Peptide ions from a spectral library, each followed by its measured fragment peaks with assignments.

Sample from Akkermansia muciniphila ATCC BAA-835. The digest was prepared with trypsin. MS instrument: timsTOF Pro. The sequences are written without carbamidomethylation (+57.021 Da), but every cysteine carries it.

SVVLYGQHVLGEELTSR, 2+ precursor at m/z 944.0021
```text
(286.170,2)
(286.179,1) = b3
(399.260,2) = b4
(544.310,1) = b5-18
(562.315,1) = b5
(746.389,2)
(791.388,3) = y7
(904.466,3) = y8
(934.990,2) = precursor-18^2+
(983.536,1) = b9
(1003.535,1) = y9
(1140.605,2) = y10
(1488.743,2) = y13
(1601.818,3) = y14
(1700.891,1) = y15
(1868.971,3)
(1886.993,100) = precursor
```
Posterior probability: 0.99

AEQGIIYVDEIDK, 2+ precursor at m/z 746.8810
```text
(262.139,8) = y2
(299.169,8) = internal-QGI
(314.206,8)
(329.145,14) = b3
(343.124,9)
(353.215,11)
(371.228,9)
(375.222,7) = y3
(386.166,30) = b4
(395.231,5)
(442.300,9)
(452.284,7)
(454.227,7)
(470.297,8)
(471.254,28) = a5
(481.240,5) = b5-18
(499.249,42) = b5
(504.264,12) = y4
(557.330,5)
(558.293,6)
(584.342,7) = a6
(594.303,5)
(612.332,23) = b6
(619.291,27) = y5
(637.833,18) = y11-18^2+
(718.357,25) = y6
(775.389,7) = b7
(881.421,66) = y7
(936.464,23)
(994.506,67) = y8
(1023.479,5)
(1023.495,30)
(1107.589,7) = y9
(1164.613,20) = y10
(1179.585,6)
(1274.658,30) = y11-18
(1292.670,100) = y11
(1421.709,8) = y12
(1474.739,18)
(1492.749,40) = precursor
```
Posterior probability: 0.99

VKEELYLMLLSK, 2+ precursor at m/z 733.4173
```text
(347.227,1) = y3
(357.211,2) = b3
(409.196,1)
(415.185,1)
(442.155,2)
(460.312,1) = y4
(461.318,1)
(486.254,2) = b4
(500.268,2) = internal-KEEL
(528.273,1)
(543.349,2)
(544.257,1)
(591.352,2) = y5
(599.339,3) = b5
(600.344,3)
(628.844,2)
(657.344,2)
(658.358,1)
(674.873,2) = y11-18^2+
(683.886,6) = y11^2+
(689.872,1)
(699.437,3)
(704.428,2) = y6
(724.360,1)
(735.904,2)
(762.391,2) = b6
(812.525,2)
(867.495,6) = y7
(875.490,3) = b7
(936.497,1)
(941.564,2)
(980.583,2) = y8
(1007.540,1)
(1071.607,1)
(1240.663,1)
(1366.760,11) = y11
(1448.816,5)
(1450.846,1)
(1465.744,8)
(1465.828,100) = precursor
```
Posterior probability: 0.99

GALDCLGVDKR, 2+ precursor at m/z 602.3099
```text
(303.213,7) = y2
(311.171,1)
(357.175,2) = b4
(389.147,2) = internal-LDC
(404.125,1)
(418.241,4) = y3
(499.194,1) = b5-18
(517.205,4) = b5
(517.308,3) = y4
(545.234,1)
(574.330,20) = y5
(584.265,1)
(630.289,2) = b6
(687.310,1) = b7
(687.414,10) = y6
(786.362,2)
(847.443,12) = y7
(917.406,1)
(945.446,1) = y8-17
(962.472,20) = y8
(1075.554,17) = y9
(1112.593,2)
(1146.595,7) = y10
(1168.572,2)
(1185.599,3)
(1202.667,1)
(1203.612,100) = precursor
```
Posterior probability: 0.99

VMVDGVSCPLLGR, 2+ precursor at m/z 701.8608
```text
(203.121,14) = a2
(231.117,17) = b2
(232.139,7) = y2
(272.123,6) = internal-VDG
(285.165,4)
(300.142,5)
(325.190,6)
(330.181,6) = b3
(344.181,4)
(345.224,10) = y3
(346.143,5) = internal-MVD
(371.191,13) = internal-VDGV
(426.234,4)
(445.210,12) = b4
(458.304,4) = y4
(470.259,10)
(472.185,5)
(474.239,7) = a5
(479.756,9) = y9^2+
(502.226,30) = b5
(555.282,8)
(555.360,49) = y5
(573.305,16) = a6
(596.293,5)
(601.299,12) = b6
(618.257,6)
(652.327,7) = y12^2+
(692.852,6) = precursor-18^2+
(715.386,28) = y6
(802.388,6)
(802.420,100) = y7
(803.393,8)
(902.487,7)
(958.513,33) = y9
(959.489,8)
(1055.533,4) = y10-18
(1073.541,17) = y10
(1172.603,60) = y11
(1401.644,7)
(1402.716,63) = precursor
```
Posterior probability: 0.99